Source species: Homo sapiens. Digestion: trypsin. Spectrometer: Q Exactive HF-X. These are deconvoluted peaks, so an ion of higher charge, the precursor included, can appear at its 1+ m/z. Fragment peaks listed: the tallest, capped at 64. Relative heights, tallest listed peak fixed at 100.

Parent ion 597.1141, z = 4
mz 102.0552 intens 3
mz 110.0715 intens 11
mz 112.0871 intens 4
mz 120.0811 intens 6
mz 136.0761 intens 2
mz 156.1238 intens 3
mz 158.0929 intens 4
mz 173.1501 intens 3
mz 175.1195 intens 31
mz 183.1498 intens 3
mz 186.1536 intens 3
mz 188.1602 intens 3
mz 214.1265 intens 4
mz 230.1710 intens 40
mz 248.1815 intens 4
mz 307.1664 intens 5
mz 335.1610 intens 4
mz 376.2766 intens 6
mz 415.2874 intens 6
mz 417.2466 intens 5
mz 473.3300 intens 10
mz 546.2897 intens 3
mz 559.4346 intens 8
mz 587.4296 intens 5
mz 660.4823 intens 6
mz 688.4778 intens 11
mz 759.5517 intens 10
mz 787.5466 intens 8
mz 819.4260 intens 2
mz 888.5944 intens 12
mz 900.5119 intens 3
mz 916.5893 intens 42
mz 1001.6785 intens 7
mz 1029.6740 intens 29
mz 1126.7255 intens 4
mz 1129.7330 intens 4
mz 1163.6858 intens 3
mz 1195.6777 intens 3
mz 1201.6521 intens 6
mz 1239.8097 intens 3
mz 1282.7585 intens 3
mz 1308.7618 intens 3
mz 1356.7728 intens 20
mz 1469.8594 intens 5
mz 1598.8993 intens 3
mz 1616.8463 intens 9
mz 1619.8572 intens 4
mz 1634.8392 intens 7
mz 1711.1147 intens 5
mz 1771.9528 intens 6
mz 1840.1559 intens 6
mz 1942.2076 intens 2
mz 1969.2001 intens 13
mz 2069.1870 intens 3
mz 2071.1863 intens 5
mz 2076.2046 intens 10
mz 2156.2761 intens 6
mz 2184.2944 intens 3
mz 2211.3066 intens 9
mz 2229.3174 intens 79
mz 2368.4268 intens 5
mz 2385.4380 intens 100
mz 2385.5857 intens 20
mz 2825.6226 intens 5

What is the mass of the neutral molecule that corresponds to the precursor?
Multiplying (m/z − 1.00728) by 4 gives a neutral mass of 2384.427 Da.

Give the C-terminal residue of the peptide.
It is arginine (R).

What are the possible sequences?
[TMT6plex]-K[TMT6plex]TVELPLNK[TMT6plex]EEIER 99%

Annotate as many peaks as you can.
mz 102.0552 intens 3 imm. E
mz 110.0715 intens 11 ?
mz 112.0871 intens 4 imm. R-NH3
mz 120.0811 intens 6 ?
mz 136.0761 intens 2 ?
mz 156.1238 intens 3 ?
mz 158.0929 intens 4 y(1)-NH3
mz 173.1501 intens 3 ?
mz 175.1195 intens 31 y(1)
mz 183.1498 intens 3 ?
mz 186.1536 intens 3 ?
mz 188.1602 intens 3 ?
mz 214.1265 intens 4 ?
mz 230.1710 intens 40 whole tag
mz 248.1815 intens 4 ?
mz 307.1664 intens 5 ?
mz 335.1610 intens 4 ?
mz 376.2766 intens 6 ?
mz 415.2874 intens 6 ?
mz 417.2466 intens 5 y(3)
mz 473.3300 intens 10 ?
mz 546.2897 intens 3 y(4)
mz 559.4346 intens 8 a(1)
mz 587.4296 intens 5 b(1)
mz 660.4823 intens 6 a(2)
mz 688.4778 intens 11 b(2)
mz 759.5517 intens 10 a(3)
mz 787.5466 intens 8 b(3)
mz 819.4260 intens 2 ?
mz 888.5944 intens 12 a(4)
mz 900.5119 intens 3 ?
mz 916.5893 intens 42 b(4)
mz 1001.6785 intens 7 a(5)
mz 1029.6740 intens 29 b(5)
mz 1126.7255 intens 4 b(6)
mz 1129.7330 intens 4 ?
mz 1163.6858 intens 3 ?
mz 1195.6777 intens 3 ?
mz 1201.6521 intens 6 ?
mz 1239.8097 intens 3 b(7)
mz 1282.7585 intens 3 ?
mz 1308.7618 intens 3 ?
mz 1356.7728 intens 20 y(9)
mz 1469.8594 intens 5 y(10)
mz 1598.8993 intens 3 y(11)
mz 1616.8463 intens 9 ?
mz 1619.8572 intens 4 ?
mz 1634.8392 intens 7 ?
mz 1711.1147 intens 5 b(9)
mz 1771.9528 intens 6 ?
mz 1840.1559 intens 6 b(10)
mz 1942.2076 intens 2 ?
mz 1969.2001 intens 13 b(11)
mz 2069.1870 intens 3 ?
mz 2071.1863 intens 5 ?
mz 2076.2046 intens 10 ?
mz 2156.2761 intens 6 ?
mz 2184.2944 intens 3 ?
mz 2211.3066 intens 9 ?
mz 2229.3174 intens 79 ?
mz 2368.4268 intens 5 ?
mz 2385.4380 intens 100 precursor
mz 2385.5857 intens 20 ?
mz 2825.6226 intens 5 ?

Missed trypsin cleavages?
Missed after K1 and K9; count 2.